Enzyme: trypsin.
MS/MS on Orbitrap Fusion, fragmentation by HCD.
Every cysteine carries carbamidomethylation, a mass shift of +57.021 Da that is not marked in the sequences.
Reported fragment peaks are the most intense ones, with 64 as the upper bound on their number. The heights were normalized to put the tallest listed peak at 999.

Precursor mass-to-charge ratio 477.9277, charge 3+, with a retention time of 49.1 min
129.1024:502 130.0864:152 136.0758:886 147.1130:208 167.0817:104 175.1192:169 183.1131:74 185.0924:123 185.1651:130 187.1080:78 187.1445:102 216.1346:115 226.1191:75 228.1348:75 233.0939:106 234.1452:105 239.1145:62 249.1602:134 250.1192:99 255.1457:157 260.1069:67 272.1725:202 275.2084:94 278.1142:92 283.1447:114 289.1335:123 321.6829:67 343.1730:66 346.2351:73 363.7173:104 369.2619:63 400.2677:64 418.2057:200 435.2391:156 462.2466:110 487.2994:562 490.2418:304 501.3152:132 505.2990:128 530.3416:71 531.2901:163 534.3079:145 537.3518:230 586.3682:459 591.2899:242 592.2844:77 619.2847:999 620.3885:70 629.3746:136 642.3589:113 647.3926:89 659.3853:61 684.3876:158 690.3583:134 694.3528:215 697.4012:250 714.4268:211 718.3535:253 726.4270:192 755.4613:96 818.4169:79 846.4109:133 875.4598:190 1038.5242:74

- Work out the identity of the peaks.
  175.1192  y_1
255.1457  y_2-NH3
272.1725  y_2
343.1730  b_3
400.2677  y_3
462.2466  a_4
487.2994  y_4
490.2418  b_4
586.3682  y_5
591.2899  a_5
619.2847  b_5
690.3583  a_6
697.4012  y_6-NH3
714.4268  y_6
718.3535  b_6
818.4169  a_7
846.4109  b_7

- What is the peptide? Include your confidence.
  REGFEVQVSKPR (confidence 99%)
Apparently also in the isolation window: VIRPAM[Oxidation]VIVCKK (3+), giving y_1 147.1130, y_2 275.2084, b_3 369.2619, y_3 435.2391, y_4 534.3079, b_5 537.3518, y_5 647.3926, b_6 684.3876